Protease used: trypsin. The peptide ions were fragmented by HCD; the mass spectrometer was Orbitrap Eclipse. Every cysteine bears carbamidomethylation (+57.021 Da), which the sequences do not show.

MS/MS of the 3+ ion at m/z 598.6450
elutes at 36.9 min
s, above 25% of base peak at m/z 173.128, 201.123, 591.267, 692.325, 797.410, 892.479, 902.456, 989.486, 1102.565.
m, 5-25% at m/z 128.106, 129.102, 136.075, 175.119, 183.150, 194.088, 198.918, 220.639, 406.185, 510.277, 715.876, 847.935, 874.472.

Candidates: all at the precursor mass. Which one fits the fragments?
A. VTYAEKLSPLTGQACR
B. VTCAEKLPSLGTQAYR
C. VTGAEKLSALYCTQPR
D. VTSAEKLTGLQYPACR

Answer: A
How many b and y ions match? 12 for A, 4 for B, 4 for C and 5 for D.

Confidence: confident, 99%
Annotated peaks:
136.075: Imm-Y
173.128: a2
175.119: y1
201.123: b2
406.185: y3
591.267: y5
692.325: y6
715.876: y13²⁺
797.410: y14²⁺
847.935: y15²⁺
874.472: b8-H2O
892.479: b8
902.456: y8
989.486: y9
1102.565: y10